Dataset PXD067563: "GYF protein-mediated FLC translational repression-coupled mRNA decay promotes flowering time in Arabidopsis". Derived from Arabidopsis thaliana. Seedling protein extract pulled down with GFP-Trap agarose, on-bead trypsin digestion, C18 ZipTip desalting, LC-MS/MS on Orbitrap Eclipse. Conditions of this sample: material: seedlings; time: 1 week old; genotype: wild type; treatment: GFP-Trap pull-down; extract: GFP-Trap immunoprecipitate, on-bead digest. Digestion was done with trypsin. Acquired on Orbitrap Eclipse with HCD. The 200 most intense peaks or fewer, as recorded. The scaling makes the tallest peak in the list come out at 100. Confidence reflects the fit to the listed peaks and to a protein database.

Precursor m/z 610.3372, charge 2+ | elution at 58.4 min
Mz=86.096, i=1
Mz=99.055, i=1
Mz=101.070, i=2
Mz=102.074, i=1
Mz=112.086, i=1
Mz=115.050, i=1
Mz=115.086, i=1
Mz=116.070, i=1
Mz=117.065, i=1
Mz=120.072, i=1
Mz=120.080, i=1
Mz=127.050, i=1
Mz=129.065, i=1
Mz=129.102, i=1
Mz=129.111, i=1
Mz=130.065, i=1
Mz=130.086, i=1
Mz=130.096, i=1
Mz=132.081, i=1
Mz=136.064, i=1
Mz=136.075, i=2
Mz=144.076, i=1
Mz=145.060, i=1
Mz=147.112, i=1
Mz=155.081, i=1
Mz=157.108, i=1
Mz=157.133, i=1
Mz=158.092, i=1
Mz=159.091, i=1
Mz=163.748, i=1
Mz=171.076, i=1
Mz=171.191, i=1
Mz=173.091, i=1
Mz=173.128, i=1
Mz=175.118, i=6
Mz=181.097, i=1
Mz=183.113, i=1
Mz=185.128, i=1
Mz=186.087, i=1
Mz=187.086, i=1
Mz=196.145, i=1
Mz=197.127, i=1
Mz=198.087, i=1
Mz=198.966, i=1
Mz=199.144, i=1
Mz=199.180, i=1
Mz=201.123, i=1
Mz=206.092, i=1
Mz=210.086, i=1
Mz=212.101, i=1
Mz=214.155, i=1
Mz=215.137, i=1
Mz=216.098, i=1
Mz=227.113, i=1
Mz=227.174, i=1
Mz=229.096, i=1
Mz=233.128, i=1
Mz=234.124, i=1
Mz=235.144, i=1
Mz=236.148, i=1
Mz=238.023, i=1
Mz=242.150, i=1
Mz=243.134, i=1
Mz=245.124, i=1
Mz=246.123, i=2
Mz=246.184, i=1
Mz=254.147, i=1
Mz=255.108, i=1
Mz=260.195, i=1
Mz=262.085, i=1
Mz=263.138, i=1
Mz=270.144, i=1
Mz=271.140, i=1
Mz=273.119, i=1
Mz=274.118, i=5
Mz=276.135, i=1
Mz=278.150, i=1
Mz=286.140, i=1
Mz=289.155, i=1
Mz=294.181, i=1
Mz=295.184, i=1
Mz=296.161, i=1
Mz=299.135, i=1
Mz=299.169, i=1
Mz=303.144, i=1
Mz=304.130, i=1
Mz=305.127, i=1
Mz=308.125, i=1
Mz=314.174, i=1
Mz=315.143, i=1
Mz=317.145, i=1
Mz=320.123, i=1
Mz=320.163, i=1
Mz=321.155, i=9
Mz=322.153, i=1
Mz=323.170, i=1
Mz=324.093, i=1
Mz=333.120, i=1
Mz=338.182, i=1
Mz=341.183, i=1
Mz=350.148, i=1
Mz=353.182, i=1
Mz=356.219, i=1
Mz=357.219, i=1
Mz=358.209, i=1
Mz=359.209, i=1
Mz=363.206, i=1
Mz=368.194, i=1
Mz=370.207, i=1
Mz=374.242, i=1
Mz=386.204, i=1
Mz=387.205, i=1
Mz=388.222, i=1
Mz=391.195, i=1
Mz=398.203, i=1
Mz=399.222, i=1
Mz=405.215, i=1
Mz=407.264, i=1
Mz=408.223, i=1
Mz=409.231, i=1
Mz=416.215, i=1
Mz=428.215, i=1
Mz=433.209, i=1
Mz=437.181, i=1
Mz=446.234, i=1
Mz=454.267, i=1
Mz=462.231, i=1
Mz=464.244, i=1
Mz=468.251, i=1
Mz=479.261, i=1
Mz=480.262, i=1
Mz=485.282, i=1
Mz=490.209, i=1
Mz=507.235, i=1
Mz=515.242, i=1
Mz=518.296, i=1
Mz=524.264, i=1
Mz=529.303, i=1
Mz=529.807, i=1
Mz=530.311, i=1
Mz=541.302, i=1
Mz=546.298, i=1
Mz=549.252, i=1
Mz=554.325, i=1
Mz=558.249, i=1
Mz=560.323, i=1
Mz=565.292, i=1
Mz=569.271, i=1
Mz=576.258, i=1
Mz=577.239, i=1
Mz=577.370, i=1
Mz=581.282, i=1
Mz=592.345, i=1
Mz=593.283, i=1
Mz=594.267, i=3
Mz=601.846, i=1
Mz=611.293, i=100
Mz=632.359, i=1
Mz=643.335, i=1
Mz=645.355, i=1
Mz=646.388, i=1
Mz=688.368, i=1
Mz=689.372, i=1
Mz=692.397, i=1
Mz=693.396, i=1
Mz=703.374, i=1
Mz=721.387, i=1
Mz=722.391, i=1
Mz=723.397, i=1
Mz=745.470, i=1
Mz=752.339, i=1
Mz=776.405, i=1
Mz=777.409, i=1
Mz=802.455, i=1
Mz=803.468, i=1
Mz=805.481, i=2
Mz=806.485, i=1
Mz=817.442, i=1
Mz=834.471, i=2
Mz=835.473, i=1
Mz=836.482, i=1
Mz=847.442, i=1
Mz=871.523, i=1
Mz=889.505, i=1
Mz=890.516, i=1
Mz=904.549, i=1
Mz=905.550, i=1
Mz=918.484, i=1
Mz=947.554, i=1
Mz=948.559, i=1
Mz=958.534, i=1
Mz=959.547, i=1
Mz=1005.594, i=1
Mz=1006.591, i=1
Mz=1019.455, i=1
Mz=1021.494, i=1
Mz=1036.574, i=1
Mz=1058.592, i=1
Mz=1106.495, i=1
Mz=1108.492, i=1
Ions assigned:
| m/z | ion |
|---|---|
| 86.096 | Imm-L/I |
| 101.070 | Imm-Q |
| 102.074 | Imm-Q iso1 |
| 117.065 | a2 |
| 120.080 | Imm-F |
| 127.050 | b2-H2O |
| 129.102 | y1-H2O |
| 130.086 | y1-NH3 |
| 145.060 | b2 |
| 147.112 | y1 |
| 245.124 | a3 |
| 255.108 | b3-H2O |
| 273.119 | b3 |
| 294.181 | y2 |
| 295.184 | y2 iso1 |
| 358.209 | a4 |
| 359.209 | a4 iso1 |
| 368.194 | b4-H2O |
| 386.204 | b4 |
| 387.205 | b4 iso1 |
| 391.195 | y3-NH3 |
| 408.223 | y3 |
| 462.231 | y4-NH3 |
| 479.261 | y4 |
| 480.262 | y4 iso1 |
| 529.303 | y9-H2O^2+ |
| 592.345 | y5 |
| 703.374 | y6-H2O |
| 721.387 | y6 |
| 722.391 | y6 iso1 |
| 723.397 | y6 iso2 |
| 817.442 | y7-NH3 |
| 834.471 | y7 |
| 835.473 | y7 iso1 |
| 836.482 | y7 iso2 |
| 947.554 | y8 |
| 948.559 | y8 iso1 |
| 1058.592 | y9-NH3 |
Shortlist:
1. GSQILELANFK (99%)
Chemical formula: C55H90N14O17
Calculated monoisotopic mass: 1218.6608 Da
Error: -0.8 ppm
Share of listed intensity explained: 12%
Bond coverage: 9 of 10
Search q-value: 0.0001
Observed mass: 1218.660 Da